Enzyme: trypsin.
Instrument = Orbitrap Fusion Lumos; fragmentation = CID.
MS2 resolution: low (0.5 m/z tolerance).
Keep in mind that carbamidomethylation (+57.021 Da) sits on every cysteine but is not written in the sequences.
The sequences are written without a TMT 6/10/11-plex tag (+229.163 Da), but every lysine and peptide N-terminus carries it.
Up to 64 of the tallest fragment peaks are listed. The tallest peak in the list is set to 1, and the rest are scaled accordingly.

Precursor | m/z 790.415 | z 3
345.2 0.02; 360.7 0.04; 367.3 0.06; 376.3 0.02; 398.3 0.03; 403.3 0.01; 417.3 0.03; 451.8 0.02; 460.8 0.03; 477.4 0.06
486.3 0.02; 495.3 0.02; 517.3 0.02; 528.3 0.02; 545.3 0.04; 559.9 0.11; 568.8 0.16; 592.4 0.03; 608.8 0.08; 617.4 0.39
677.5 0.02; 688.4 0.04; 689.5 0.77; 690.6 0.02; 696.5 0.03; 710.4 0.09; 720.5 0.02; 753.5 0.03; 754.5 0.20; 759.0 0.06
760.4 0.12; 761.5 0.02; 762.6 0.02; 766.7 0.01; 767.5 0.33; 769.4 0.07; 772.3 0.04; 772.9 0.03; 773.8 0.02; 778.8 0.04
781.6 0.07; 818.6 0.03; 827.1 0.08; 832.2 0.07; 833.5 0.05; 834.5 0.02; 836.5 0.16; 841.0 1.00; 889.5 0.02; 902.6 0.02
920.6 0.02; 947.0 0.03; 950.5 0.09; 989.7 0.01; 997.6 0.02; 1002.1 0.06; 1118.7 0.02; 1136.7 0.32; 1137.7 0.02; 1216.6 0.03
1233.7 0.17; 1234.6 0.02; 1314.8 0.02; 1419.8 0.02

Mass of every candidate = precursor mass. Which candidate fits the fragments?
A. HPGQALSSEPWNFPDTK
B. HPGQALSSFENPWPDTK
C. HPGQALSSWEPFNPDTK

HPGQALSSEPWNFPDTK, candidate A. b and y ions matched in the spectrum: 27 for A, 20 for B and 21 for C.

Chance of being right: 99%
Explained peaks: 376.3 (y1) | 477.4 (y2) | 592.4 (y3) | 689.5 (y4) | 836.5 (y5) | 950.5 (y6) | 1002.1 (y16(2+)) | 367.3 (b1) | 720.5 (b5) | 360.7 (b5(2+)) | 833.5 (b6) | 417.3 (b6(2+)) | 920.6 (b7) | 460.8 (b7(2+)) | 1419.8 (b11) | 710.4 (b11(2+)) | 767.5 (b12(2+)) | 841.0 (b13(2+)) | 889.5 (b14(2+)) | 947.0 (b15(2+)) | 818.6 (y5-H2O) | 559.9 (b9-H2O(2+)) | 832.2 (b13-H2O(2+)) | 568.8 (b9(2+) or y7(2+)) | 617.4 (y8(2+) or b10(2+)) | 1136.7 (y7 or b9) | 1233.7 (y8 or b10) | 690.6 (y4 M+1) | 834.5 (b6 M+1)